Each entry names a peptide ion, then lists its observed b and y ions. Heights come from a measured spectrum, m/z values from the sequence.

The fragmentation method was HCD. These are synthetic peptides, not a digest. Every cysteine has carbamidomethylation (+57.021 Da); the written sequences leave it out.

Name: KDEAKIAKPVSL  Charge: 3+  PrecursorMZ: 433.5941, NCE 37
132.102 999 y1
219.134 783 y2
244.129 243 b2
373.172 162 b3
415.255 891 y4
442.764 108 b8++
444.209 432 b4
543.350 162 y5
572.304 405 b5
614.387 351 y6
685.388 108 b6
727.471 108 y7
756.425 216 b7
884.520 81 b8

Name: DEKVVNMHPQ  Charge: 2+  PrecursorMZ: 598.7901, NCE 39
147.076 260 y1
244.129 999 y2
245.077 50 b2
363.174 70 y6++
373.172 50 b3
381.188 100 y3
472.240 150 b4
476.755 30 y8++
512.229 30 y4
571.309 20 b5
626.271 70 y5
725.340 180 y6
816.392 10 b7
824.408 110 y7
952.503 10 y8
953.451 20 b8

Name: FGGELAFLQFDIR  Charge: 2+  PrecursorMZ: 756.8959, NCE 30
175.119 120 y1
205.097 190 b2
262.119 260 b3
288.203 639 y2
391.161 350 b4
403.230 90 y3
504.245 100 b5
550.298 140 y4
575.282 120 b6
678.357 410 y5
791.441 579 y6
938.509 969 y7
1009.547 999 y8
1122.631 360 y9
1308.695 80 y11
1365.716 80 y12

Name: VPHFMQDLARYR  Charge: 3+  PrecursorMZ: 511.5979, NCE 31
175.119 46 y1
197.128 58 b2
334.187 35 b3
339.706 302 y5++
397.219 12 y6++
461.249 35 y7++
526.769 302 y8++
600.303 999 y9++
668.833 639 y10++
678.405 23 y5
717.359 198 y11++
855.382 12 b7

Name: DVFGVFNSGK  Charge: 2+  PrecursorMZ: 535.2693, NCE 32
204.134 50 y2
215.103 430 b2
291.166 170 y3
326.177 20 y6++
362.171 40 b3
405.209 210 y4
419.193 100 b4
428.222 110 y8++
552.278 639 y5
651.346 260 y6
708.367 999 y7
855.436 869 y8

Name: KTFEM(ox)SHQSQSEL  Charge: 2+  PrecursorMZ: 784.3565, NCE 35
132.102 226 y1
230.150 548 b2
261.145 97 y2
348.177 354 y3
377.218 129 b3
439.197 226 b7++
476.235 129 y4
503.227 999 b8++
506.261 258 b4
546.743 934 b9++
563.267 129 y5
610.772 870 b10++
653.296 193 b5
654.288 644 b11++
669.785 64 y11++
691.326 129 y6
718.809 644 b12++
740.328 161 b6
828.385 322 y7
877.387 870 b7
915.417 193 y8
1005.446 580 b8
1062.452 161 y9
1092.478 387 b9
1191.495 97 y10
1220.536 129 b10
1338.563 97 y11
1439.611 64 y12